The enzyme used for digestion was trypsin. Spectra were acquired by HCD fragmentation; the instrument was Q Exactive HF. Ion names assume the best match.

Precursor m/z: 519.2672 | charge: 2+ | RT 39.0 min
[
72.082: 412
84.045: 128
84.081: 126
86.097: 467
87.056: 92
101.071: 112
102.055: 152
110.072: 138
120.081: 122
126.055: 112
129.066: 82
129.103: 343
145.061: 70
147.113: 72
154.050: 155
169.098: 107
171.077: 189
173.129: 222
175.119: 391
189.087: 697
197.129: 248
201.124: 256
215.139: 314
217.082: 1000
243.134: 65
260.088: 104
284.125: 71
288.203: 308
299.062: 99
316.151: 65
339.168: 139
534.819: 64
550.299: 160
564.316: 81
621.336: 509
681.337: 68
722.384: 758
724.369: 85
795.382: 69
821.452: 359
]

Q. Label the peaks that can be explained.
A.
immonium V: 72.08
immonium E-H2O: 84.05
immonium L/I: 86.10
immonium E: 102.06
immonium F: 120.08
int(VT-CO): 173.13
y1: 175.12
a2: 189.09
int(VT): 201.12
int(EL-CO): 215.14
b2: 217.08
int(EL): 243.13
y2: 288.20
b3: 316.15
y4: 564.32
y5: 621.34
y6: 722.38
y7: 821.45

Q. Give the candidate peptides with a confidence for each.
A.
#1 SEVTGFELR, probability 0.99

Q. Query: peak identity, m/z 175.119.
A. Peak at m/z 175.119, assigned y1: the last residue (R), charge 1+.

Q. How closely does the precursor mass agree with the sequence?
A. The m/z should be 519.2667 in theory, so the error is +0.9 ppm.

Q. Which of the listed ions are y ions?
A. y1, y2, y4, y5, y6 and y7.